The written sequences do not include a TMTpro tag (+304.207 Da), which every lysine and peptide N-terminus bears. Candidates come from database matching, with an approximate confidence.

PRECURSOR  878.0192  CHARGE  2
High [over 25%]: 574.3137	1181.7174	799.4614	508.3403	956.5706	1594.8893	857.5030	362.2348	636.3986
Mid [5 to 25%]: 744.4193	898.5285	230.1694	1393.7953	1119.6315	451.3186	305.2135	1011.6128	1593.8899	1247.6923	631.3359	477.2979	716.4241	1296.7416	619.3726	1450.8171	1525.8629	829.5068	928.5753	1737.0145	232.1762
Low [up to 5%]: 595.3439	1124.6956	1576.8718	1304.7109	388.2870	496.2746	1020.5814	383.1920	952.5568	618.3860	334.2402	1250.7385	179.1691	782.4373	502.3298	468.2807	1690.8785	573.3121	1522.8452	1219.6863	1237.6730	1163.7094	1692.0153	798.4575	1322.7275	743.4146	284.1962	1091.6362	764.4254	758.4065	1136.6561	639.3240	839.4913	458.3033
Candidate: GPN(+0.98)GLLVYQGK - 99%
Modified residues: deamidation on N3
Formula: C68[13C]14H133N15[15N]4O22
Theoretical neutral mass: 1754.0224 Da
Explained intensity: 79%
Backbone bonds with an ion: 10 of 10
From protein: NADH-cytochrome b5 reductase 3 (Cyb5r3, Q9DCN2)
Taxon: Mus musculus
Measured neutral mass: 1754.024 Da
Residues the ladder does not order: none
Assigned peaks: 574.3137 = b3 | 1181.7174 = y8 | 799.4614 = y4 | 508.3403 = y2 | 956.5706 = b7 | 857.5030 = b6 | 362.2348 = b1 | 636.3986 = y3 | 744.4193 = b5 | 898.5285 = y5 | 1393.7953 = y10 | 1119.6315 = b8 | 451.3186 = y1 | 305.2135 = intact tag | 1011.6128 = y6 | 1247.6923 = b9 | 631.3359 = b4 | 716.4241 = a5 | 1296.7416 = y9 | 619.3726 = y3-NH3 | 829.5068 = a6 | 928.5753 = a7 | 595.3439 = int. PN(+0.98)GLLV | 1124.6956 = y7 | 1304.7109 = b10 | 496.2746 = int. PN(+0.98)GLL | 383.1920 = int. PN(+0.98)GL | 618.3860 = y3-H2O | 334.2402 = a1 | 782.4373 = y4-NH3 | 284.1962 = int. GLL | 1091.6362 = a8 | 839.4913 = b6-H2O

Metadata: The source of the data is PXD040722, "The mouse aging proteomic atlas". The biological source of the sample is Mus musculus. Sample details: strain: C57BL/6J; genotype: wild type; mixed in run: ages 6, 15, 24 and 30 months. Cleaved with trypsin. For these measurements the instrument was Orbitrap Fusion Lumos.